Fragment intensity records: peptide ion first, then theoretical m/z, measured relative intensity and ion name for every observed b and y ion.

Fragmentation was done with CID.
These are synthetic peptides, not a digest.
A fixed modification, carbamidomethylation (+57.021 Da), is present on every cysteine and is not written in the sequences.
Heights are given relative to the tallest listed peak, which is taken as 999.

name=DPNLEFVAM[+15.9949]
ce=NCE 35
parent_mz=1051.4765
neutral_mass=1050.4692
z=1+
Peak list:
440.214, 20 b4
483.227, 40 y4
569.257, 100 b5
612.270, 20 y5
716.325, 270 b6
725.354, 20 y6
815.393, 999 b7
839.397, 30 y7
886.430, 699 b8
936.450, 20 y8

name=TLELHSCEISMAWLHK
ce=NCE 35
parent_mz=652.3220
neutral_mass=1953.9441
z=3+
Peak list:
215.139, 97 b2
284.172, 42 y2
297.666, 14 b5²⁺
327.690, 42 y5²⁺
341.182, 55 b6²⁺
344.182, 69 b3
393.210, 42 y6²⁺
397.256, 55 y3
421.197, 14 b7²⁺
436.726, 83 y7²⁺
457.266, 55 b4
485.719, 83 b8²⁺
493.268, 97 y8²⁺
542.261, 111 b9²⁺
557.789, 42 y9²⁺
583.335, 194 y4
585.777, 55 b10²⁺
594.325, 180 b5
637.805, 153 y10²⁺
681.357, 166 b6
686.815, 28 b12²⁺
749.850, 375 y12²⁺
779.855, 28 b13²⁺
785.413, 208 y6
806.392, 347 y13²⁺
836.397, 55 b14²⁺
841.387, 55 b7
870.913, 999 y14²⁺
872.445, 694 y7
904.927, 166 b15²⁺
927.456, 55 y15²⁺
970.430, 180 b8
985.529, 55 y8
1083.514, 69 b9
1114.571, 14 y9
1170.546, 42 b10
1361.634, 14 y11

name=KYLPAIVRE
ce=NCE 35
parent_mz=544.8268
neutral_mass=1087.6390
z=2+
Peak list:
292.166, 60 b2
304.162, 10 y2
342.706, 50 y6²⁺
399.248, 50 y7²⁺
403.230, 30 y3
405.250, 250 b3
471.300, 50 b8²⁺
480.779, 30 y8²⁺
516.314, 20 y4
587.351, 30 y5
684.404, 999 y6
686.424, 20 b6
785.492, 10 b7
797.488, 360 y7
960.551, 420 y8

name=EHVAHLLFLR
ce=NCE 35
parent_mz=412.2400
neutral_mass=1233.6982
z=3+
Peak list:
175.119, 20 y1
267.109, 50 b2
274.681, 20 y4²⁺
287.640, 30 b5²⁺
288.203, 60 y2
331.223, 150 y5²⁺
344.182, 120 b6²⁺
366.177, 20 b3
399.753, 200 y6²⁺
400.724, 160 b7²⁺
435.271, 999 y3
437.214, 10 b4
474.259, 50 b8²⁺
484.806, 579 y8²⁺
548.355, 490 y4
553.335, 20 y9²⁺
574.273, 110 b5
661.440, 150 y5
687.357, 20 b6

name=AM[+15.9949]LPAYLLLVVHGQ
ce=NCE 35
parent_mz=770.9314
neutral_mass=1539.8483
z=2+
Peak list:
332.164, 264 b3
341.157, 194 y3
429.217, 69 b4
440.225, 194 y4
500.254, 55 b5
521.308, 28 y9²⁺
539.294, 527 y5
605.353, 153 y11²⁺
652.378, 291 y6
661.895, 264 y12²⁺
663.317, 361 b6
669.386, 194 b12²⁺
697.897, 361 b13²⁺
735.413, 236 y13²⁺
765.462, 42 y7
776.401, 28 b7
878.546, 194 y8
889.485, 236 b8
1002.569, 416 b9
1041.609, 111 y9
1101.638, 278 b10
1112.646, 55 y10
1200.706, 194 b11
1209.699, 999 y11
1322.783, 208 y12
1337.765, 55 b12
1394.786, 208 b13

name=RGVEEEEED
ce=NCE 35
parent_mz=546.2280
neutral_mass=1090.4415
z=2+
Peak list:
263.087, 120 y2
286.145, 20 b5²⁺
313.198, 50 b3
350.667, 20 b6²⁺
392.130, 70 y3
415.188, 140 b7²⁺
442.241, 190 b4
479.709, 999 b8²⁺
521.173, 120 y4
571.283, 190 b5
650.215, 170 y5
700.326, 350 b6
779.258, 40 y6
829.369, 669 b7
878.326, 10 y7
958.411, 480 b8

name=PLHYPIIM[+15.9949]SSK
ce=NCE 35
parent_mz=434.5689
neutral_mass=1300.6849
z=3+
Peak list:
147.113, 10 y1
211.144, 30 b2
234.145, 20 y2
256.137, 50 b4²⁺
291.152, 180 y5²⁺
304.663, 290 b5²⁺
321.177, 80 y3
347.694, 999 y6²⁺
348.203, 230 b3
361.205, 470 b6²⁺
396.220, 739 y7²⁺
417.747, 110 b7²⁺
468.212, 340 y4
477.752, 210 y8²⁺
491.265, 60 b8²⁺
511.266, 430 b4
534.781, 10 b9²⁺
546.281, 50 y9²⁺
578.297, 20 b10²⁺
581.296, 869 y5
602.823, 90 y10²⁺
608.319, 80 b5
694.380, 110 y6
721.403, 220 b6
791.433, 150 y7
834.487, 20 b7

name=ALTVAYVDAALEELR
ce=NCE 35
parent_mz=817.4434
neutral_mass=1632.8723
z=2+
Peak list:
286.176, 30 b3
288.203, 120 y2
385.245, 30 b4
417.246, 280 y3
456.282, 100 b5
546.288, 739 y4
619.345, 150 b6
659.372, 579 y5
674.859, 30 y12²⁺
718.413, 160 b7
725.383, 90 y13²⁺
730.409, 480 y6
801.446, 300 y7
833.440, 60 b8
904.477, 140 b9
916.473, 999 y8
975.515, 270 b10
1015.542, 759 y9
1088.599, 300 b11
1178.605, 769 y10
1217.641, 160 b12
1249.642, 420 y11
1346.684, 80 b13
1348.711, 70 y12
1449.758, 20 y13
1459.768, 100 b14

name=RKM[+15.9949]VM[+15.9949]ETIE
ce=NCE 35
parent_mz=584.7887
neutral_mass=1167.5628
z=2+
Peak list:
261.145, 96 y2
285.203, 21 b2
339.675, 42 b5²⁺
362.192, 21 y3
404.196, 106 b6²⁺
432.239, 74 b3
454.720, 234 b7²⁺
491.235, 32 y4
511.262, 999 b8²⁺
531.307, 96 b4
638.270, 11 y5
678.343, 96 b5
737.339, 11 y6
807.385, 149 b6
908.433, 138 b7
1021.517, 42 b8

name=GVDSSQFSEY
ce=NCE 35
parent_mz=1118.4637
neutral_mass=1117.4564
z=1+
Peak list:
359.156, 11 b4
446.188, 22 b5
545.224, 45 y4
574.247, 123 b6
673.283, 123 y5
721.315, 404 b7
760.315, 56 y6
808.347, 258 b8
847.347, 45 y7
937.390, 999 b9
962.374, 79 y8

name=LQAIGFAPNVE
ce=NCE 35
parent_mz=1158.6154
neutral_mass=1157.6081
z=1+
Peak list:
361.172, 20 y3
458.225, 450 y4
529.262, 300 y5
630.361, 50 b6
676.330, 40 y6
701.398, 609 b7
733.352, 200 y7
798.451, 40 b8
846.436, 260 y8
912.494, 100 b9
917.473, 210 y9
1011.562, 999 b10
1045.531, 20 y10

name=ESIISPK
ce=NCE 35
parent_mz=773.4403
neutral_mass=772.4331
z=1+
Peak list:
244.166, 549 y2
330.166, 130 b3
331.198, 999 y3
443.250, 90 b4
444.282, 350 y4
530.282, 210 b5
557.366, 130 y5
627.335, 110 b6
644.398, 390 y6

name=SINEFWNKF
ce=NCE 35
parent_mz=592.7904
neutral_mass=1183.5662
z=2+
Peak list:
166.086, 10 y1
201.123, 160 b2
294.181, 230 y2
315.166, 90 b3
408.224, 340 y3
435.711, 20 y6²⁺
444.209, 270 b4
492.732, 440 y7²⁺
510.251, 549 b8²⁺
549.274, 70 y8²⁺
741.372, 440 y5
777.357, 210 b6
870.414, 170 y6
891.400, 230 b7
984.457, 999 y7
1019.495, 579 b8